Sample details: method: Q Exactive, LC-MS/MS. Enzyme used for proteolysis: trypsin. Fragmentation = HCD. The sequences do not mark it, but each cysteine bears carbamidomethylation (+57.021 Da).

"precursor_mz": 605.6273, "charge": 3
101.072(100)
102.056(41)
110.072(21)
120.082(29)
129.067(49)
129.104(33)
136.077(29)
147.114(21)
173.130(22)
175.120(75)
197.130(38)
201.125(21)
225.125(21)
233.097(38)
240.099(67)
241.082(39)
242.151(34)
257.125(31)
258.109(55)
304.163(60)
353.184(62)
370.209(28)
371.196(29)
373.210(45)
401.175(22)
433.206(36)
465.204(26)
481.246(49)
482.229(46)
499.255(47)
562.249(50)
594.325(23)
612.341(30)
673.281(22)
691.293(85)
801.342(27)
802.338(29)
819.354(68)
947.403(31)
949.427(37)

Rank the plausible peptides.
QLQELQQQQEEEER
P(correct): 0.99

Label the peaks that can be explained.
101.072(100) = a1
102.056(41) = immonium E
110.072(21) = unassigned
120.082(29) = unassigned
129.067(49) = unassigned
129.104(33) = unassigned
136.077(29) = unassigned
147.114(21) = unassigned
173.130(22) = unassigned
175.120(75) = y1
197.130(38) = unassigned
201.125(21) = unassigned
225.125(21) = b2-NH3
233.097(38) = unassigned
240.099(67) = internal QE-H2O
241.082(39) = unassigned
242.151(34) = b2
257.125(31) = internal QQ
258.109(55) = internal QE
304.163(60) = y2
353.184(62) = b3-NH3
370.209(28) = b3
371.196(29) = internal LQE
373.210(45) = unassigned
401.175(22) = y6-H2O++
433.206(36) = y3
465.204(26) = y7-H2O++
481.246(49) = b4-H2O
482.229(46) = b4-NH3
499.255(47) = b4
562.249(50) = y4
594.325(23) = b5-H2O
612.341(30) = b5
673.281(22) = y5-H2O
691.293(85) = y5
801.342(27) = y6-H2O
802.338(29) = unassigned
819.354(68) = y6
947.403(31) = y7
949.427(37) = unassigned

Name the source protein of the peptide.
Nitric oxide-associated protein 1 (NOA1, Q8NC60), residues 90 to 103.

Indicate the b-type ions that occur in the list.
b2, b3, b4 and b5.

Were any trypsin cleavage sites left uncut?
No.